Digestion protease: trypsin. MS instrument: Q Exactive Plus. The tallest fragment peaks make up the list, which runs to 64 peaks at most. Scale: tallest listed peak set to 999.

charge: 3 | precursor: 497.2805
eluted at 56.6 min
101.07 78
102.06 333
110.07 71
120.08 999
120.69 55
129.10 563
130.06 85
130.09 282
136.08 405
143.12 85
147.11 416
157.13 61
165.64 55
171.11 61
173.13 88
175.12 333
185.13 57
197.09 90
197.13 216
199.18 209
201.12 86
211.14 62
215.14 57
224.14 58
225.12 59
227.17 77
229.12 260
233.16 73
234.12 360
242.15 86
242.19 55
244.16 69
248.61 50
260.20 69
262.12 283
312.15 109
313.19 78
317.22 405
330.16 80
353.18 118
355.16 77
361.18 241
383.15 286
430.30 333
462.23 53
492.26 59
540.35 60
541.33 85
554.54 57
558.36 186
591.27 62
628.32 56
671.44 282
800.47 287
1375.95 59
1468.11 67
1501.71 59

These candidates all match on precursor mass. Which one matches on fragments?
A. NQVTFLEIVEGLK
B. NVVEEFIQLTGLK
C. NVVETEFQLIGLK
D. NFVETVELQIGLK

D (NFVETVELQIGLK).

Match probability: 99%
Ions assigned: [(101.07, "imm. Q"), (102.06, "imm. E"), (120.08, "imm. F"), (129.10, "y1-H2O"), (130.09, "y1-NH3"), (143.12, "internal IG-CO"), (147.11, "y1"), (171.11, "internal IG"), (173.13, "internal TV-CO"), (201.12, "internal TV"), (229.12, "internal VE"), (234.12, "a2"), (242.15, "internal LQ"), (242.19, "y2-H2O"), (260.20, "y2"), (262.12, "b2"), (317.22, "y3"), (361.18, "b3"), (430.30, "y4"), (541.33, "y5-NH3"), (558.36, "y5"), (591.27, "b5"), (671.44, "y6")]